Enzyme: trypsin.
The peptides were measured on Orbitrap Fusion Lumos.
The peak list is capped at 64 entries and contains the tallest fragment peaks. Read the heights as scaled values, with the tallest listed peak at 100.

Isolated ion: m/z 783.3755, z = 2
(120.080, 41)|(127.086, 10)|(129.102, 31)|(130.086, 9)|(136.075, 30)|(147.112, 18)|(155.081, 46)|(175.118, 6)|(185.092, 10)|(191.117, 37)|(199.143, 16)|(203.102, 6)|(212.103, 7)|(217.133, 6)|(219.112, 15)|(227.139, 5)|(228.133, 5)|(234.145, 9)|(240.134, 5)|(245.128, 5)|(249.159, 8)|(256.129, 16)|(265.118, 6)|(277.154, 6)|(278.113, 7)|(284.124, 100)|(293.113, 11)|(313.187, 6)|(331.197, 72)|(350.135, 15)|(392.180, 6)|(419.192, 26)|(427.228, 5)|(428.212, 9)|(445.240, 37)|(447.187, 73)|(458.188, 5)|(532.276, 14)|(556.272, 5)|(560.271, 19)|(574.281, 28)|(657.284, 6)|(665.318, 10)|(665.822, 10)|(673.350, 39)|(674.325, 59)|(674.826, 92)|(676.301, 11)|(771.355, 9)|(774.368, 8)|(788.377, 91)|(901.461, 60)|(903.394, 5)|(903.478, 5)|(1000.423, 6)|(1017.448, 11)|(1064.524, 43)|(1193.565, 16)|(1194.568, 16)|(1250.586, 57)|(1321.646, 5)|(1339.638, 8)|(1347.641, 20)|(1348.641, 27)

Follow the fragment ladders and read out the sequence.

The precursor sits at m/z 783.3755 with charge 2+, so the neutral mass is 1564.736 Da.

y series, reading in from the C-terminus, initial value water plus a proton (19.018):
y1 147.112: +128.094 = K
y2 234.145: +87.033 = S
y3 331.197: +97.052 = P
y4 445.240: +114.043 = N
y5 574.281: +129.041 = E
y6 673.350: +99.069 = V
y7 788.377: +115.027 = D
y8 901.461: +113.084 = L/I
y9 1064.524: +163.063 = Y
y10 1193.565: +129.041 = E
y11 1250.586: +57.021 = G
y12 1347.641: +97.055 = P
Last y ion to whole peptide (MH+): 218.10 = maybe A + F; order not shown

So far the sequence reads <218.10>PGEYLDVENPSK, with masses in place of the unread parts. L is written for L/I.

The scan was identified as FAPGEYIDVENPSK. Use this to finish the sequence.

Gap 218.10 -> FA (218.106)
Its calculated mass is 1564.741 Da, and the precursor gives 1564.736.

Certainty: 99%
What each peak is: 120.080 -> imm F, 127.086 -> int PG-CO, 129.102 -> y1-H2O, 130.086 -> y1-NH3, 136.075 -> imm Y, 147.112 -> y1, 155.081 -> int PG, 185.092 -> int PS, 191.117 -> a2, 212.103 -> int NP, 219.112 -> b2, 234.145 -> y2, 249.159 -> int YI-CO, 265.118 -> int EY-CO, 277.154 -> int YI, 284.124 -> int PGE, 293.113 -> int EY, 313.187 -> y3-H2O, 331.197 -> y3, 350.135 -> int GEY, 392.180 -> int YID, 427.228 -> y4-H2O, 428.212 -> y4-NH3, 445.240 -> y4, 447.187 -> int PGEY, 458.188 -> int DVEN, 556.272 -> y5-H2O, 560.271 -> int PGEYI, 574.281 -> y5, 665.318 -> y12-H2O 2+, 665.822 -> y12-H2O 2+ M+1, 673.350 -> y6, 674.325 -> y12 2+, 674.826 -> y12 2+ M+1, 771.355 -> y7-NH3, 774.368 -> p-H2O 2+, 788.377 -> y7, 901.461 -> y8, 1064.524 -> y9, 1193.565 -> y10, 1194.568 -> y10 M+1, 1250.586 -> y11, 1347.641 -> y12, 1348.641 -> y12 M+1